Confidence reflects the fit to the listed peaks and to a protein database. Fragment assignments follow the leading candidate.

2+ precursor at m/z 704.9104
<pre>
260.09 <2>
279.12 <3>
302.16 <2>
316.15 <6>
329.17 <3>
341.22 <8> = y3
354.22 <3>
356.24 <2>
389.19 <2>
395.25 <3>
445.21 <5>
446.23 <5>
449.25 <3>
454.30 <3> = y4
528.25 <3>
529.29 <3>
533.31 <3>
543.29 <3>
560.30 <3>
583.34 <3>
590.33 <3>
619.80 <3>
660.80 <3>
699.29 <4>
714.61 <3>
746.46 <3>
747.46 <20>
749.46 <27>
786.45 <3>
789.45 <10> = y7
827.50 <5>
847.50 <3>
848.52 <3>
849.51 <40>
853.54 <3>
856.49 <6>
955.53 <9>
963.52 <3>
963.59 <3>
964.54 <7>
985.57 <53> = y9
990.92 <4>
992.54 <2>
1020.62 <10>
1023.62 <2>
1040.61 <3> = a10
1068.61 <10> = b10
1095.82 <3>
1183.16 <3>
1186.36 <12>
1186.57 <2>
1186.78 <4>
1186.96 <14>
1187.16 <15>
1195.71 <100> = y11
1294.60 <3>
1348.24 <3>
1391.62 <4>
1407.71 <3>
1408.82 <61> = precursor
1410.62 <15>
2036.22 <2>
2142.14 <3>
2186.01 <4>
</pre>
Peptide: NVPLPVIAELPPK plus a sodium ion in place of a proton (+21.982 Da), site not determined
Assignment confidence: 0.35
Precursor neutral mass: 1407.806 Da

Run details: Material from Homo sapiens was analysed. Proteins were subjected to digestion with trypsin. For these measurements the instrument was timsTOF Pro. Note that fragments of known charge are reported as if singly charged.